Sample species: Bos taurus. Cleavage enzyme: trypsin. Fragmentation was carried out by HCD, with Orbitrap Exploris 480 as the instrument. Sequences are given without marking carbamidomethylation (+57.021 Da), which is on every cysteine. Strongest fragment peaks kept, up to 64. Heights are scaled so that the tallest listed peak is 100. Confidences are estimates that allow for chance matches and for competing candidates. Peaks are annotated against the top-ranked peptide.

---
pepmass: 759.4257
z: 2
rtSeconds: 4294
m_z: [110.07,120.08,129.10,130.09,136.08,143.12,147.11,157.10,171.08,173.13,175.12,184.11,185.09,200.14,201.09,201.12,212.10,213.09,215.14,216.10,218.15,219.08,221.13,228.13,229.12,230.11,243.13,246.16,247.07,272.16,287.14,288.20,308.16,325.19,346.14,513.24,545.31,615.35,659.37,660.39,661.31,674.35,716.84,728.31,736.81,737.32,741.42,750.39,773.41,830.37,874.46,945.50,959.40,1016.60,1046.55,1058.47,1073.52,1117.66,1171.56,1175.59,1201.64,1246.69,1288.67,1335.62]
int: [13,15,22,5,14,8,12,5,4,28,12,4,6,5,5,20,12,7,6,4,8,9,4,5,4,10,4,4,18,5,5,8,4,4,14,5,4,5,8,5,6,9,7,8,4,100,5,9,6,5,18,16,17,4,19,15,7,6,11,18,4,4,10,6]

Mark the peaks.
129.10 [y(1)-H2O], 130.09 [y(1)-NH3], 147.11 [y(1)], 173.13 [a(2)], 200.14 [y(2)-H2O], 201.12 [b(2)], 218.15 [y(2)], 272.16 [b(3)], 659.37 [y(12)^2], 660.39 [y(6)], 1016.60 [y(9)], 1117.66 [y(10)], 1201.64 [b(11)], 1246.69 [y(11)]

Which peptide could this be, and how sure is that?
SLAETDKITLEVAK
Match confidence: 0.99

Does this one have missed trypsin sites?
Yes; the enzyme missed 1, after K7.

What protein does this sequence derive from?
V-type proton ATPase catalytic subunit A (ATP6V1A, P31404), residues 500 to 513.